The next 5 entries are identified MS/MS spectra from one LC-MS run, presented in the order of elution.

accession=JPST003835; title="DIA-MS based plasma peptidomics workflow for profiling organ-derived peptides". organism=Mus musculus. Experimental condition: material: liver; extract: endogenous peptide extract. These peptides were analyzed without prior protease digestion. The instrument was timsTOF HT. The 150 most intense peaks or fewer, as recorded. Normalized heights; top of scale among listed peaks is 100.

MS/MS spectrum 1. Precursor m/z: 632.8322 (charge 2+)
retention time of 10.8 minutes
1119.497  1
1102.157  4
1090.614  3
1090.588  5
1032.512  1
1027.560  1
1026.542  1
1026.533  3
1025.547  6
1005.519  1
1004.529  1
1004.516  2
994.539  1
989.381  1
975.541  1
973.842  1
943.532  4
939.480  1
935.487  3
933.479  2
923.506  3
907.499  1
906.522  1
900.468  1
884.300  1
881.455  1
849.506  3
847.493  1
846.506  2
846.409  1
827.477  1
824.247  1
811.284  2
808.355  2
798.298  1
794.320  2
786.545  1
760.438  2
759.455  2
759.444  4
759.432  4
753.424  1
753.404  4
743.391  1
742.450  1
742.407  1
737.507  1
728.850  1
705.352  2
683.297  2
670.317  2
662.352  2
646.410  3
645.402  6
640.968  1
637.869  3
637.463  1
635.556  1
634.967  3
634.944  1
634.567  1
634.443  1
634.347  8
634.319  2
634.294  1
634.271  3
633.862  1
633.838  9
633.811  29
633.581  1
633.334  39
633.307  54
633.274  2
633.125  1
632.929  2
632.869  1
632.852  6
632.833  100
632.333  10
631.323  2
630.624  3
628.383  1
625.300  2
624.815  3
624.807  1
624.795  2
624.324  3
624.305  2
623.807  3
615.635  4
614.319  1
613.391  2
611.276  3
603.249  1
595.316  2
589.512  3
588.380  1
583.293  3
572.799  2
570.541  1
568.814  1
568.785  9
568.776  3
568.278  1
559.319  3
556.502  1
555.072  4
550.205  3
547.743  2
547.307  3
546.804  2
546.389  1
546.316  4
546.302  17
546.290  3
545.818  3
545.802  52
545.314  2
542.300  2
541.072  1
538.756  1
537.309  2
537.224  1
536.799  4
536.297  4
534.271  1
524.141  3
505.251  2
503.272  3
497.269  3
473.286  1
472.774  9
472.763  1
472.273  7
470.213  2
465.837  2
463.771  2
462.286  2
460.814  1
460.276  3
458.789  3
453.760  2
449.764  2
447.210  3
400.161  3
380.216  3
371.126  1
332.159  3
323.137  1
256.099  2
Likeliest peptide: SSPSFNGKKALE
Probability: 99%
Calculated monoisotopic mass: 1263.6459 Da; Bonds covered: 9 of 11; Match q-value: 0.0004
Peaks accounted for: 332.159 is int(PSF); 380.216 is y7 2+; 453.760 is y8 2+; 460.276 is y4; 497.269 is y9 2+; 545.802 is y10 2+; 546.302 is y10 2+ isotope; 546.804 is y10 2+ 2nd isotope; 547.307 is y10 2+ 3rd isotope; 588.380 is y5; 603.249 is b6-NH3; 624.324 is prec-NH3 2+; 631.323 is int(PSFNGK); 632.833 is prec 2+; 645.402 is y6; 646.410 is y6 isotope; 742.407 is y7-NH3; 759.432 is y7; 760.438 is y7 isotope; 933.479 is b9; 975.541 is y9-H2O; 1004.516 is b10; 1005.519 is b10 isotope; 1090.588 is y10

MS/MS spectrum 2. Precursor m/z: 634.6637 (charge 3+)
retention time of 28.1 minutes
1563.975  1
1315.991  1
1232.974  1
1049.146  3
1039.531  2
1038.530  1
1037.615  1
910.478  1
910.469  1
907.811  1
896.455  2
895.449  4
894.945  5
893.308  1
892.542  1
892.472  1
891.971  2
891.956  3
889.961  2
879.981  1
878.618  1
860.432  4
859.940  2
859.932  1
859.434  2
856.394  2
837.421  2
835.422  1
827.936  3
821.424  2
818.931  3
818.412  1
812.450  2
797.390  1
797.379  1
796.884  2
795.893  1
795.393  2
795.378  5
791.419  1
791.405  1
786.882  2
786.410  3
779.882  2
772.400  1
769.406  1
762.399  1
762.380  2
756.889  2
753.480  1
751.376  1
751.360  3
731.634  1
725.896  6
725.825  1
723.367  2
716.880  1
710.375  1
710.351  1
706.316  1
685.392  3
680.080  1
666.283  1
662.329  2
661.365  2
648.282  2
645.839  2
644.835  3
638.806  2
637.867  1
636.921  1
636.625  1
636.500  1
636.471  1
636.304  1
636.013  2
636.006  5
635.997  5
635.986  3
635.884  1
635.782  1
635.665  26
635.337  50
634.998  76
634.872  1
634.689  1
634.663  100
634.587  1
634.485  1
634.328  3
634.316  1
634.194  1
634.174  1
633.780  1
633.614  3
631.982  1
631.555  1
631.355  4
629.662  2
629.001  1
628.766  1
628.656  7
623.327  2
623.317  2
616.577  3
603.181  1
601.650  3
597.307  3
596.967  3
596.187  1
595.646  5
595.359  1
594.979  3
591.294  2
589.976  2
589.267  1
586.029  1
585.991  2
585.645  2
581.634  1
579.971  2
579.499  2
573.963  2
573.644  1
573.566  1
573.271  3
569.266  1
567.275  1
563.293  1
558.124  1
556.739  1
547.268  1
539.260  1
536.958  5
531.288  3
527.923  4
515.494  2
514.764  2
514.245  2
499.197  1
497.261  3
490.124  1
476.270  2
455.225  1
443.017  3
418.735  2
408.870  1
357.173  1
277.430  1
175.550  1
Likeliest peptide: LAKEGDHLQISKEWFT
Probability: 99%
Calculated monoisotopic mass: 1900.9683 Da; Bonds covered: 9 of 15; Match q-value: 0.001
Peaks accounted for: 596.967 is y15 3+; 597.307 is y15 3+ isotope; 628.656 is prec-H2O 3+; 634.663 is prec 3+; 634.998 is prec 3+ isotope; 635.337 is prec 3+ 2nd isotope; 635.665 is prec 3+ 3rd isotope; 644.835 is y10 2+; 710.351 is y5; 716.880 is b13-NH3 2+; 751.376 is b7; 786.882 is y13-NH3 2+; 795.378 is y13 2+; 859.434 is y14 2+; 859.932 is y14 2+ isotope; 859.940 is y14 2+ isotope; 891.956 is b15 2+; 894.945 is y15 2+; 895.449 is y15 2+ isotope; 910.469 is y7; 1038.530 is y8; 1039.531 is y8 isotope

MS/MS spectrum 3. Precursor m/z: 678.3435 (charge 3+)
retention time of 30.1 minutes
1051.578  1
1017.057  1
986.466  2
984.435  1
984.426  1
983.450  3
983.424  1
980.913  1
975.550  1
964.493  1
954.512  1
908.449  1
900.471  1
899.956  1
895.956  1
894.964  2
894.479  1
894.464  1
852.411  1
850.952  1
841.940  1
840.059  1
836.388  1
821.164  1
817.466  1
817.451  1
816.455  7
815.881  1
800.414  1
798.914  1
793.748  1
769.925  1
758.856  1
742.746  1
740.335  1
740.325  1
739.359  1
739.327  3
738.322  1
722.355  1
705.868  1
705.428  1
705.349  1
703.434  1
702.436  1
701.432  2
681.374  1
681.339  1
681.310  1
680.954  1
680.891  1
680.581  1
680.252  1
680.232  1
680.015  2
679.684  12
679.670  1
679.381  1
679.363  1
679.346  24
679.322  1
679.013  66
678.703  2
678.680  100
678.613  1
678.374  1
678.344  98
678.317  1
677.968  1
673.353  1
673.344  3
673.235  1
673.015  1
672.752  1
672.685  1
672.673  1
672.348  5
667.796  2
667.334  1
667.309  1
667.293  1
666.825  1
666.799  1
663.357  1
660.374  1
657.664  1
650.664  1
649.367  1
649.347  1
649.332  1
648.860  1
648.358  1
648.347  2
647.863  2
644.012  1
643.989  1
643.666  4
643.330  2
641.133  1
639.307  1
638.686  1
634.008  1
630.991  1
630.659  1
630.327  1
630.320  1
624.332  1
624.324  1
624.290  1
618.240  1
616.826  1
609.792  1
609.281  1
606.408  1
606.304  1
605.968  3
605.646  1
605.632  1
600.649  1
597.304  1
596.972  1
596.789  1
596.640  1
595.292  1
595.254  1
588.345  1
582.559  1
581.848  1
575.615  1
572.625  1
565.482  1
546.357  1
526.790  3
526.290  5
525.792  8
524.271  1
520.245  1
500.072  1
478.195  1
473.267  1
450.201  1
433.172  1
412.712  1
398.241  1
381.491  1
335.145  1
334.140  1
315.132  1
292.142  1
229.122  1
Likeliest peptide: SGTSYKDLMPHDLARAALS
Probability: 99%
Calculated monoisotopic mass: 2032.0048 Da; Bonds covered: 13 of 18; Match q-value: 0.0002
Peaks accounted for: 315.132 is b4-H2O; 478.195 is b5-H2O; 525.792 is y10 2+; 526.290 is y10 2+ isotope; 526.790 is y10 2+ 2nd isotope; 588.345 is y6; 596.640 is y16 3+; 596.972 is y16 3+ isotope; 597.304 is y16 3+ 2nd isotope; 609.281 is b11 2+; 624.290 is b6; 630.327 is y17 3+; 630.659 is y17 3+ isotope; 630.991 is y17 3+ 2nd isotope; 647.863 is y12 2+; 649.332 is y18 3+; 666.799 is b12 2+; 672.348 is prec-H2O 3+; 672.673 is prec-NH3 3+; 672.685 is prec-H2O 3+ isotope; 673.015 is prec-H2O 3+ 2nd isotope; 673.353 is prec-H2O 3+ 3rd isotope; 678.344 is prec 3+; 678.680 is prec 3+ isotope; 679.013 is prec 3+ 2nd isotope; 679.346 is prec 3+ 3rd isotope; 701.432 is y7; 702.436 is y7 isotope; 739.327 is b7; 740.325 is b7 isotope; 740.335 is b7 isotope; 758.856 is b14 2+; 816.455 is y8; 817.451 is y8 isotope; 841.940 is y15-H2O 2+; 850.952 is y15 2+; 852.411 is b8; 894.464 is y16 2+; 964.493 is b18 2+; 983.450 is b9

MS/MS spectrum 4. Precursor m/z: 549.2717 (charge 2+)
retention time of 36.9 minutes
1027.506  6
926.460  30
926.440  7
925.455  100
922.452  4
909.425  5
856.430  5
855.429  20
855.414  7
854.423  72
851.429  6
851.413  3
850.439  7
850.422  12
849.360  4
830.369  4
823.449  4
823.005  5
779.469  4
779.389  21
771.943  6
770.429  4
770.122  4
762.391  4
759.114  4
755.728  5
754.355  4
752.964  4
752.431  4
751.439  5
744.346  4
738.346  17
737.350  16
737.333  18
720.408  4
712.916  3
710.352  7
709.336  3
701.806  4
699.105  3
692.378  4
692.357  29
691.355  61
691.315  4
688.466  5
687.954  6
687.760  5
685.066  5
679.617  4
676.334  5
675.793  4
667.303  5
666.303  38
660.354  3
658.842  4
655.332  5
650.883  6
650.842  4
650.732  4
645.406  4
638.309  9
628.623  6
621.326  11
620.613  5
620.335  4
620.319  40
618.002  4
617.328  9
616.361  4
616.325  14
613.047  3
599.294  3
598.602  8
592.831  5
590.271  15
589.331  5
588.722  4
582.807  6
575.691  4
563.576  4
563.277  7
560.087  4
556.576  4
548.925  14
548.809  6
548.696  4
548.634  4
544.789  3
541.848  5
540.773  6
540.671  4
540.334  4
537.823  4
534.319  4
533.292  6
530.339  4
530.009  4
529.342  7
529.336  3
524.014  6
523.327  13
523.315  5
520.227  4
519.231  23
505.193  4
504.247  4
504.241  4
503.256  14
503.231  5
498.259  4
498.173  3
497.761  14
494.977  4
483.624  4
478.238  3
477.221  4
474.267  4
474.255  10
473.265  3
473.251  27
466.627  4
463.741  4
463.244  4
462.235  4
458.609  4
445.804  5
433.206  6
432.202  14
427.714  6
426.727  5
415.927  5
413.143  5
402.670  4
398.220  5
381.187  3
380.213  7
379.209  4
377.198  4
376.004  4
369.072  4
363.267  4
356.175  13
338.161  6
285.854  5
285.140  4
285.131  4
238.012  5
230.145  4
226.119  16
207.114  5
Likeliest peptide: ATAYAFHFLG
Probability: 90%
Calculated monoisotopic mass: 1096.5342 Da; Bonds covered: 6 of 9; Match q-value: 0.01
Peaks accounted for: 226.119 is b3-H2O; 398.220 is int(HFL); 427.714 is y7 2+; 432.202 is int(FHF); 433.206 is int(FHF) isotope; 473.251 is y4; 474.255 is y4 isotope; 519.231 is int(YAFH); 620.319 is y5; 621.326 is y5 isotope; 691.355 is y6; 692.357 is y6 isotope; 744.346 is b7-H2O; 854.423 is y7; 855.429 is y7 isotope; 856.430 is y7 2nd isotope; 909.425 is b8; 925.455 is y8; 926.460 is y8 isotope

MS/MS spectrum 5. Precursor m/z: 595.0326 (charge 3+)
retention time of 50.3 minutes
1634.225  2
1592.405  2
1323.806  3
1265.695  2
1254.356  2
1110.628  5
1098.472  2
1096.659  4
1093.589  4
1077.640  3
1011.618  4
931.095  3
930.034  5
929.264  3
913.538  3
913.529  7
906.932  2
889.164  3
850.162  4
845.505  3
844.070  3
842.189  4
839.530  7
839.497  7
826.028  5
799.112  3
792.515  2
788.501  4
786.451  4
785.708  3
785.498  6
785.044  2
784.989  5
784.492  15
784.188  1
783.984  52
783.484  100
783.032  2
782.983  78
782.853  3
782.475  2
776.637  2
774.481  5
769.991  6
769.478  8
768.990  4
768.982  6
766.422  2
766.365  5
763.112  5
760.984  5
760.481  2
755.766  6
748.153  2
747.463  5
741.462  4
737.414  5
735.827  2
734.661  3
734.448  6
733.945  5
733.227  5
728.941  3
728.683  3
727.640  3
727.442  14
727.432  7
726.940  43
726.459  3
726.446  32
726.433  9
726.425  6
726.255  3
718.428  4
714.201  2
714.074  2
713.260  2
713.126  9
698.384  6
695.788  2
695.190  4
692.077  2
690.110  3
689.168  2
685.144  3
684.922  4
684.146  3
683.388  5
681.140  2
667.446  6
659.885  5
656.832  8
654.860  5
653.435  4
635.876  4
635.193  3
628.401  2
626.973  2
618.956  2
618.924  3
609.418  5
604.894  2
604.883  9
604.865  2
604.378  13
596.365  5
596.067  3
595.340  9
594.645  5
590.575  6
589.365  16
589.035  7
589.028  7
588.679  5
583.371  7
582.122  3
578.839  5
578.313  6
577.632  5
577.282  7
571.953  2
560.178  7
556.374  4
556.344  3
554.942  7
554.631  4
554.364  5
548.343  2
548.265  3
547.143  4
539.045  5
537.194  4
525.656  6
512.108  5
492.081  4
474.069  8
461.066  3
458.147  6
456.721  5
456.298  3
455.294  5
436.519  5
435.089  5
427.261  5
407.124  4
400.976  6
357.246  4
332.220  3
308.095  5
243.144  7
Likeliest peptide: KNIVVVEGVRIPFLLS
Probability: 99%
Calculated monoisotopic mass: 1782.0767 Da; Bonds covered: 10 of 15; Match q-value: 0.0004
Peaks accounted for: 243.144 is b2; 332.220 is y3; 455.294 is b4; 456.298 is b4 isotope; 554.364 is b5; 589.028 is prec-H2O 3+; 589.365 is prec-NH3 3+; 604.378 is b11 2+; 604.883 is b11 2+ isotope; 653.435 is b6; 726.446 is b13 2+; 774.481 is b14-NH3 2+; 782.475 is b7; 782.983 is b14 2+; 783.484 is b14 2+ isotope; 783.984 is b14 2+ 2nd isotope; 784.492 is b14 2+ 3rd isotope; 839.497 is b8; 839.530 is b15 2+; 1077.640 is b10-NH3